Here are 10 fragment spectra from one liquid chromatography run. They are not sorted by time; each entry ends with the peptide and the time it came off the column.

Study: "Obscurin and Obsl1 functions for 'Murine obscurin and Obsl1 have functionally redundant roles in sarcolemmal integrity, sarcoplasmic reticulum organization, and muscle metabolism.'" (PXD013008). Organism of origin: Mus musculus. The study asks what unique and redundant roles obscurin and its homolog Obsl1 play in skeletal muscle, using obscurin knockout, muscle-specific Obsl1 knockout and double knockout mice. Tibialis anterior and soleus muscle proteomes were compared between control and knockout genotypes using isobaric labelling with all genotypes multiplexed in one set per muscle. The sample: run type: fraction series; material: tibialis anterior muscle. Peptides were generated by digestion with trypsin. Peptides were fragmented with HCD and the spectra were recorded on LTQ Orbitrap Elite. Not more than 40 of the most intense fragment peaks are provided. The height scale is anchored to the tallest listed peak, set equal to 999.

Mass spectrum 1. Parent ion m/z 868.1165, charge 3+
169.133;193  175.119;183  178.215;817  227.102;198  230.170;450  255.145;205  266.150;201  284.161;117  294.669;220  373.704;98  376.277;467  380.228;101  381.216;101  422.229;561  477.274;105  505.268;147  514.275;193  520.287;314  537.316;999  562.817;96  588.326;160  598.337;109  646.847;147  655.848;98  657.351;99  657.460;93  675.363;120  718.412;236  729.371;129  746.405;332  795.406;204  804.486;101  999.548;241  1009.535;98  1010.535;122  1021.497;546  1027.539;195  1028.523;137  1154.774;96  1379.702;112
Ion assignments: y1+ = 175.119, y5+ = 537.316, y7+ = 795.406, y9+ = 1021.497, y13+ = 1379.702, b3+ = 588.326, b3++ = 294.669, b4+ = 675.363, b5+ = 746.405, b5++ = 373.704, b6++ = 422.229, b8+ = 1027.539, b8++ = 514.275, b11++ = 655.848, y2-NH3+ = 255.145, y5-NH3+ = 520.287, b4-H2O+ = 657.351, b5-NH3+ = 729.371, b8-H2O+ = 1009.535, b8-H2O++ = 505.268, b11-H2O++ = 646.847, a8+ = 999.548, int. PE = 227.102, int. APP = 266.150, int. SPV = 284.161, int. PSPV = 381.216, cleaved tag = 230.170, b8-H2O+ isotope = 1010.535
Hits:
1. (tmt)-RSDSAPPSPVSATVPEEEPPAPR 99%
Recorded at 34.7 min

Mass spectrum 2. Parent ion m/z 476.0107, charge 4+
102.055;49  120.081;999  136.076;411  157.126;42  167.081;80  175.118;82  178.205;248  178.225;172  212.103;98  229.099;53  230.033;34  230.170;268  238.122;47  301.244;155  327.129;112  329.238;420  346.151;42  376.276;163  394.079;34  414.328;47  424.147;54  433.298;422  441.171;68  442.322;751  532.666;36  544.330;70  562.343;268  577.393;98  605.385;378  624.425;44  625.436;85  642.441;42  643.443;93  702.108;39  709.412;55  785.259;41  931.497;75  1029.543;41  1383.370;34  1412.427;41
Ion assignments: y1+ = 376.276, y2+ = 433.298, y3+ = 562.343, y4+ = 709.412, b1+ = 329.238, b2+ = 442.322, b3+ = 605.385, b6+ = 931.497, y3-H2O+ = 544.330, a1+ = 301.244, a2+ = 414.328, a3+ = 577.393, int. PN = 212.103, int. PND = 327.129, int. PNDN = 441.171, immonium E = 102.055, immonium F = 120.081, immonium Y = 136.076, cleaved tag = 230.170
Hits:
1. (tmt)-VLYPNDNFFEGK(tmt) 99%
Recorded at 67.4 min

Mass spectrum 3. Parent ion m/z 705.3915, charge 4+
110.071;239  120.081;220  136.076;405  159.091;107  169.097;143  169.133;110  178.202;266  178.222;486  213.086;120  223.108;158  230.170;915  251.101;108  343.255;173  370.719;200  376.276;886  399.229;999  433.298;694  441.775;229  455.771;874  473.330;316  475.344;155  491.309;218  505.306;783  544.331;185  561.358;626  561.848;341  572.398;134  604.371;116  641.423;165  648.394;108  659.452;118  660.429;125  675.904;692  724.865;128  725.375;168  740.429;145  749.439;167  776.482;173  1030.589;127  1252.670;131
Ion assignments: y1+ = 376.276, y2+ = 433.298, y3+ = 561.358, y4+ = 660.429, b1+ = 343.255, b4+ = 740.429, b4++ = 370.719, b5++ = 399.229, b6++ = 455.771, b7++ = 505.306, b8++ = 561.848, b10++ = 675.904, y3-NH3+ = 544.331, int. SY-CO = 223.108, int. SY = 251.101, immonium H = 110.071, immonium Y = 136.076, cleaved tag = 230.170
Hits:
1. (tmt)-IYPHGLVLLDLQSYDSDVQGK(tmt) 99%
Recorded at 81.0 min

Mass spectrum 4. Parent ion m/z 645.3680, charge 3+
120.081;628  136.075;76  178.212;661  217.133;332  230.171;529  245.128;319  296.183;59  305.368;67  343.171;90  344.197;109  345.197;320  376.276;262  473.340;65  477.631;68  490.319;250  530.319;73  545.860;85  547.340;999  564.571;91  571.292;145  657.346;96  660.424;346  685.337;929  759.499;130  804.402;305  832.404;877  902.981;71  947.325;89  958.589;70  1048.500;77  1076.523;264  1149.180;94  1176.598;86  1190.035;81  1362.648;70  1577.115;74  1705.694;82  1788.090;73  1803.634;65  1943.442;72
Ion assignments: y1+ = 376.276, y2+ = 490.319, y3+ = 547.340, y4+ = 660.424, y5+ = 759.499, b1+ = 345.197, b3+ = 571.292, b4+ = 685.337, b5+ = 832.404, b7+ = 1076.523, y3-NH3+ = 530.319, int. FP-CO = 217.133, int. FP = 245.128, int. PFV = 344.197, immonium F = 120.081, cleaved tag = 230.171
Hits:
1. (tmt)-DPENFPFVVLGNK(tmt) 99%
Recorded at 78.7 min

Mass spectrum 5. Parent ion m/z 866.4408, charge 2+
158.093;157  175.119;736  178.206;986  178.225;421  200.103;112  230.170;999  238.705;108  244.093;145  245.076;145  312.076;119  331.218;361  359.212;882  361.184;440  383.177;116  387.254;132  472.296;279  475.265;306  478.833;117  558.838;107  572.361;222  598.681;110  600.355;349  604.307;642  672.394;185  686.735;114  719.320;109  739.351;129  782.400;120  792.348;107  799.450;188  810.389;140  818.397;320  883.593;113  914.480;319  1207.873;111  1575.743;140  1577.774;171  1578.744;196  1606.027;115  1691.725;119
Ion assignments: y1+ = 175.119, y5+ = 475.265, y6+ = 604.307, y8+ = 818.397, b1+ = 359.212, b2+ = 472.296, b3+ = 600.355, b5+ = 799.450, b6+ = 914.480, y1-NH3+ = 158.093, a1+ = 331.218, a3+ = 572.361, int. QA = 200.103, int. QD = 244.093, int. DE = 245.076, cleaved tag = 230.170
Hits:
1. (tmt)-ELQAQDVDEGATAR 99%
Recorded at 24.9 min

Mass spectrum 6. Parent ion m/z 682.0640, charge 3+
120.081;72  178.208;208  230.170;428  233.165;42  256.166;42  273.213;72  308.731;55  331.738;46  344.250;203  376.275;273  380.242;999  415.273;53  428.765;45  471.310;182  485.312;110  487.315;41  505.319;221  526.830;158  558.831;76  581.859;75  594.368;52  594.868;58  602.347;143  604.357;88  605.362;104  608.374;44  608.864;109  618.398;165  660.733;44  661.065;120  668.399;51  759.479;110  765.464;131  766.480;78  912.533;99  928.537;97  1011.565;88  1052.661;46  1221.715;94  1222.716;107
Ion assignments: y1+ = 376.275, y2+ = 505.319, y3+ = 618.398, y4+ = 765.464, y5+ = 928.537, b3+ = 759.479, b3++ = 380.242, b4++ = 428.765, b5++ = 485.312, b6++ = 558.831, y2-H2O+ = 487.315, y6-CH4SO+ = 1011.565, y8-CH4SO+ = 1221.715, prec-CH4SO+++ = 660.733, immonium F = 120.081, cleaved tag = 230.170, y8-CH4SO+ isotope = 1222.716
Hits:
1. (tmt)-GK(tmt)DPLM(ox)YFIEK(tmt) 99%
Recorded at 73.2 min

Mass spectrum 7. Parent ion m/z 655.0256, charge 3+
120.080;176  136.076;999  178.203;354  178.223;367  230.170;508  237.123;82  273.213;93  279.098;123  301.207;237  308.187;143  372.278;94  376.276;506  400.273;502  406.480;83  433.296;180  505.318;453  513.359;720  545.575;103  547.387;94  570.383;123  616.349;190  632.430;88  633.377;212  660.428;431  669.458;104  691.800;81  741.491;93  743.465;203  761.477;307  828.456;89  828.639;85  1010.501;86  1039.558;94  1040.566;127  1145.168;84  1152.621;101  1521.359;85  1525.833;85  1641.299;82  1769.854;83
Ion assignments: y1+ = 376.276, y2+ = 505.318, y3+ = 633.377, b1+ = 301.207, b2+ = 400.273, b3+ = 513.359, b4+ = 660.428, b5+ = 761.477, b7+ = 1039.558, y3-NH3+ = 616.349, y3-H2O++ = 308.187, b5-H2O+ = 743.465, a1+ = 273.213, a2+ = 372.278, a4+ = 632.430, int. YD = 279.098, immonium F = 120.080, immonium Y = 136.076, cleaved tag = 230.170
Hits:
1. (tmt)-AVLFTYDQYQEK(tmt) 99%
Recorded at 60.0 min

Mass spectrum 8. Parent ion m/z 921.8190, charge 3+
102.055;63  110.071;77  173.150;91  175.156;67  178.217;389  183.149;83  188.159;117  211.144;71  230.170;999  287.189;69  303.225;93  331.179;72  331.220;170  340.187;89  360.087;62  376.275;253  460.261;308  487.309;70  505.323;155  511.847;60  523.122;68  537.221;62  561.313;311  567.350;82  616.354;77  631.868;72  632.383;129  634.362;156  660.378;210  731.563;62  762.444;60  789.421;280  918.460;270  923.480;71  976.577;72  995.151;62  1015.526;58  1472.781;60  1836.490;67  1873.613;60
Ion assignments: y1+ = 376.275, y2+ = 505.323, y3+ = 634.362, y6++ = 567.350, y7++ = 631.868, y12++ = 923.480, b1+ = 331.220, b2+ = 460.261, b3+ = 561.313, b4+ = 660.378, b5+ = 789.421, b6+ = 918.460, b7+ = 1015.526, y2-H2O+ = 487.309, y3-H2O+ = 616.354, a1+ = 303.225, a4+ = 632.383, int. PL-CO = 183.149, int. PL = 211.144, int. EPL = 340.187, immonium E = 102.055, cleaved tag = 230.170
Hits:
1. (tmt)-TETVEEPLEEDEAAK(tmt)EEK(tmt) 99%
Recorded at 41.2 min

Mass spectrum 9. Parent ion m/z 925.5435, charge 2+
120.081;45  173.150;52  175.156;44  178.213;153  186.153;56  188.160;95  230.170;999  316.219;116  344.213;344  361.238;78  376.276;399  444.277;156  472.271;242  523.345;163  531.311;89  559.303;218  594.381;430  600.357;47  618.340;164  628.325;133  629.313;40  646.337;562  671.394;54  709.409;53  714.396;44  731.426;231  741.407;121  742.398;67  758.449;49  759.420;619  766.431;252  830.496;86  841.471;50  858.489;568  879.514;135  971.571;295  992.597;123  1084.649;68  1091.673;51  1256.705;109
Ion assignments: y1+ = 376.276, y2+ = 523.345, y3+ = 594.381, y4+ = 709.409, y5+ = 766.431, y6+ = 879.514, y7+ = 992.597, y8+ = 1091.673, b1+ = 344.213, b2+ = 472.271, b3+ = 559.303, b4+ = 646.337, b5+ = 759.420, b6+ = 858.489, b7+ = 971.571, b8+ = 1084.649, b10+ = 1256.705, b4-H2O+ = 628.325, b4-NH3+ = 629.313, b5-H2O+ = 741.407, b5-NH3+ = 742.398, a1+ = 316.219, a2+ = 444.277, a3+ = 531.311, a4+ = 618.340, a5+ = 731.426, a6+ = 830.496, immonium F = 120.081, cleaved tag = 230.170
Hits:
1. (tmt)-NQSSLVLIGDAFK(tmt) 99%
Recorded at 72.1 min

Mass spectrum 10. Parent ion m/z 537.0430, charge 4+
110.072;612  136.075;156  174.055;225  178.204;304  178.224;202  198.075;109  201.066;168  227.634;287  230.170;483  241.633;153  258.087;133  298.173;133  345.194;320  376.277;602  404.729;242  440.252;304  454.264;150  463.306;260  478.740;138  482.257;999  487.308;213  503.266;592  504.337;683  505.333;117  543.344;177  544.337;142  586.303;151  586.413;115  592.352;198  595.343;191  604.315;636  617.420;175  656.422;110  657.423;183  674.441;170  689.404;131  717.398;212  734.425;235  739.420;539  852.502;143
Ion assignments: y1+ = 376.277, y2+ = 463.306, y3+ = 592.352, y4+ = 739.420, y5+ = 852.502, b1+ = 345.194, b2+ = 482.257, b2++ = 241.633, b3+ = 595.343, b3++ = 298.173, b5++ = 404.729, b6++ = 440.252, a2+ = 454.264, immonium H = 110.072, immonium Y = 136.075, cleaved tag = 230.170
Hits:
1. (tmt)-DHLVNAYNHLFESK(tmt) 99%
Recorded at 54.1 min